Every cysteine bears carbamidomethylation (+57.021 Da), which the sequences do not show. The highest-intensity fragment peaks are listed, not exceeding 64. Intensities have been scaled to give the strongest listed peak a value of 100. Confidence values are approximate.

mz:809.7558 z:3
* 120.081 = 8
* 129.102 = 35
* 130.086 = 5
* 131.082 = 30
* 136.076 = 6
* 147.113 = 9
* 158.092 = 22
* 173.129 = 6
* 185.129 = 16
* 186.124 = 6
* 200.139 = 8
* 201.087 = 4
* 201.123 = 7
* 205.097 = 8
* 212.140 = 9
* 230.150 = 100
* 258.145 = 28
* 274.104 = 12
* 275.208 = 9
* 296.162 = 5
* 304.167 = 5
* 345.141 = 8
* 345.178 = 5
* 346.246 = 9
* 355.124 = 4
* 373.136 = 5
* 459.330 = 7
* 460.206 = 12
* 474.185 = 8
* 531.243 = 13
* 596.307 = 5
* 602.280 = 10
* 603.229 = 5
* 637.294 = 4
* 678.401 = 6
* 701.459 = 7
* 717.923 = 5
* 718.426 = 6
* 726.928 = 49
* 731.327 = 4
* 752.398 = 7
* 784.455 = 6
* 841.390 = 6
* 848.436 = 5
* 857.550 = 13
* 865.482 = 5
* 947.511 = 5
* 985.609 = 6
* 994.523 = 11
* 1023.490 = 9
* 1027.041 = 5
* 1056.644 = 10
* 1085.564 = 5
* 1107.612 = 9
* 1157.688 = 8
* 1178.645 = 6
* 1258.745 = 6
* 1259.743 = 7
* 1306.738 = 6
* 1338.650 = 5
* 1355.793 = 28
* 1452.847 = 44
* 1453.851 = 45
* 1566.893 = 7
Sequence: [Acetyl]-TVSMAAEENPPTTAQGVLEIAKK - 0.99
PTMs: acetylation on the N-terminus
Formula: C104H175N27O37S
Theoretical neutral mass: 2426.2363 Da
Bond coverage: 13 of 22
Marked peaks: y1 at 147.11, y2 at 275.21, y3 at 346.25, y4 at 459.33, y6 at 701.46, y8 at 857.55, y9 at 985.61, y10 at 1056.64, y11 at 1157.69, y12 at 1258.75, y13 at 1355.79, y13++ at 678.40, y14 at 1452.85, y14++ at 726.93, y15 at 1566.89, y1-H2O at 129.10, y1-NH3 at 130.09, y14-H2O++ at 717.92, int. PPT at 296.16, int. EEN-H2O at 355.12, int. EEN at 373.14, int. PPTTAQ at 596.31, y14-H2O++ 13C at 718.43, y12 13C at 1259.74, y14 13C at 1453.85

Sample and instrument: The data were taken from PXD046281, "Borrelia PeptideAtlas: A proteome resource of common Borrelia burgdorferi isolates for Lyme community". The biological material was derived from Borreliella burgdorferi. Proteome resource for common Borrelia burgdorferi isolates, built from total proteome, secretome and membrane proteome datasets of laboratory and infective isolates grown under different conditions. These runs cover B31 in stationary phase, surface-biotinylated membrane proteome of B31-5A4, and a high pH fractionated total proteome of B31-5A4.